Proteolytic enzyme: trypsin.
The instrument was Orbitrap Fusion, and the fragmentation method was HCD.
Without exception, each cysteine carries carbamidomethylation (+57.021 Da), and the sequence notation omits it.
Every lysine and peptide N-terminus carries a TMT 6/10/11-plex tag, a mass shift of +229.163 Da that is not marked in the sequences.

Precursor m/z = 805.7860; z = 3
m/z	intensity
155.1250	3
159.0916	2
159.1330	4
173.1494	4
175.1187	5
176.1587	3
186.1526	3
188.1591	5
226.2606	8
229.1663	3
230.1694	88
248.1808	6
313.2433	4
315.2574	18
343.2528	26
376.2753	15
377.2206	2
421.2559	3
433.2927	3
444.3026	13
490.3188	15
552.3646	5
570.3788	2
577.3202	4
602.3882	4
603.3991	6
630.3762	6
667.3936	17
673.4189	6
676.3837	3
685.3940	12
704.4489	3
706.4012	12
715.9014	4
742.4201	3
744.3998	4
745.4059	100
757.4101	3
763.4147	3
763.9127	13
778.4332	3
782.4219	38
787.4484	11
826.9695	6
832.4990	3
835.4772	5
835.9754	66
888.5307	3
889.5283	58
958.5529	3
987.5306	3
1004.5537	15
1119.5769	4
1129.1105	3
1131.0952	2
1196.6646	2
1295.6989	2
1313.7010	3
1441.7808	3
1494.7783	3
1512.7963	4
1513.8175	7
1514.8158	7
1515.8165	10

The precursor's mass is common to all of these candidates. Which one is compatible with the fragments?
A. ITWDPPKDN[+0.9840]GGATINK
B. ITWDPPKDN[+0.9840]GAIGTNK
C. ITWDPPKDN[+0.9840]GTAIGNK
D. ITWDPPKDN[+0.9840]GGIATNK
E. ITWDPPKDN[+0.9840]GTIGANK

A - ITWDPPKDN[+0.9840]GGATINK.

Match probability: 0.99
Ions assigned: y1 (376.2753), y2 (490.3188), y3 (603.3991), y4 (704.4489), y6 (832.4990), y7 (889.5283), y8 (1004.5537), y9 (1119.5769), y11^2+ (787.4484), y12^2+ (835.9754), b1 (343.2528), b2 (444.3026), b3 (630.3762), b4 (745.4059), b8^2+ (706.4012), b9^2+ (763.9127), y8-17 (987.5306), y12-18^2+ (826.9695), a1 (315.2574), a3 (602.3882), internal DPPK (667.3936), internal PPKDN[+0.9840] (782.4219), W immonium (159.0916), cleaved tag (230.1694)